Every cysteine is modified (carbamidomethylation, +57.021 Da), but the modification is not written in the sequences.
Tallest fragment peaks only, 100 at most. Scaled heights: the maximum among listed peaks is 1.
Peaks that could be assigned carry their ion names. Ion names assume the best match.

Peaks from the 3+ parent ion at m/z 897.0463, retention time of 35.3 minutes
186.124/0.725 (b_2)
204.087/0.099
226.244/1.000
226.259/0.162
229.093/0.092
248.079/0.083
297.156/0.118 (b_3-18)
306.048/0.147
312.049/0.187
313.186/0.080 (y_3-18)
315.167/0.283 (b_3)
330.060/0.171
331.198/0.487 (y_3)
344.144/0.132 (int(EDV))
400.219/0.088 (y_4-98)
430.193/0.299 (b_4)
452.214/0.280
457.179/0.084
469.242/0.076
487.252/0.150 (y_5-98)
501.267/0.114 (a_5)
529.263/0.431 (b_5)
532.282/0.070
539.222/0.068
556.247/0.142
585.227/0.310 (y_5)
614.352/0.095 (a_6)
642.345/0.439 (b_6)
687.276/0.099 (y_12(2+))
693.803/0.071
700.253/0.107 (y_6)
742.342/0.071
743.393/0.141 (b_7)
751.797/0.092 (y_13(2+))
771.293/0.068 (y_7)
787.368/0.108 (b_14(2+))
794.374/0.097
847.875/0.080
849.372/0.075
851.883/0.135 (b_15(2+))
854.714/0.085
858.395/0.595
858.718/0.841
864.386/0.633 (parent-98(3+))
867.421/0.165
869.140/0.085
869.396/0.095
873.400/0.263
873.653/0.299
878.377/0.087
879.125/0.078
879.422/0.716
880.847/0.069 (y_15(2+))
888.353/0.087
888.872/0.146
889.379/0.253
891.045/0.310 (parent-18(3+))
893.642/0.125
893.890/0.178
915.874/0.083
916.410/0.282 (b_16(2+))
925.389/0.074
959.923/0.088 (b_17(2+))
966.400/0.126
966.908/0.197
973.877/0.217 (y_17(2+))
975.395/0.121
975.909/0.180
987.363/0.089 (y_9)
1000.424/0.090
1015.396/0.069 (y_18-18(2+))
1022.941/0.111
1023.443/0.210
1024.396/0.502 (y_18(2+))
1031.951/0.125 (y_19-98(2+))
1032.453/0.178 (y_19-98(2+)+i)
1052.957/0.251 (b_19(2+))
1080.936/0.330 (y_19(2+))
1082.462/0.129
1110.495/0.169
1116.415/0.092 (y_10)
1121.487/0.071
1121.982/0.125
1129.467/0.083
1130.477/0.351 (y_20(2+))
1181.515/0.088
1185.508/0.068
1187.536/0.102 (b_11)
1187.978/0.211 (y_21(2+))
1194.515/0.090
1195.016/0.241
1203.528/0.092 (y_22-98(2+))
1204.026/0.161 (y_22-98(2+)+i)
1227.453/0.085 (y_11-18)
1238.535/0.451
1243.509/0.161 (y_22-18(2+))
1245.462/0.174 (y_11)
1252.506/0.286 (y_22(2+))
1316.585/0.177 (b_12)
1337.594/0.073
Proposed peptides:
* GKEDVITGEEEEKEEESADSS[+79.9663]PSK (0.90)
* GKEDVITGEEEEKEEESADS[+79.9663]SPSK (0.05)
Molecular formula: C105H170N27O53P; Monoisotopic mass: 2688.1175 Da; Precursor mass error: -0.2 ppm; Bond coverage: 17 of 23; Measured neutral mass: 2688.117 Da; Order not fixed by the main ion series: G1-K2, G8-E9, S20-S21, P22-K24
Likely co-fragmented peptide: NNNNVGGGGDTFDGSVNR, charge 2, m/z 897.39; its peaks: b_2 229.093, b_4 457.179, y_5 532.282, b_5 556.247, y_7 794.374, y_12 1181.515, y_13 1238.535

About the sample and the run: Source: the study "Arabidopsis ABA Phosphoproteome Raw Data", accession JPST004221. Origin (species): Arabidopsis thaliana. Experimental condition: strain: Col-0; genotype: wild type; material: shoot; treatment: abscisic acid (ABA); dose: 50 µM; time: 90 min; extract: phosphopeptide enrichment (HAMMOC). The protease here was trypsin. Tandem mass spectra were obtained on Q Exactive by means of HCD fragmentation.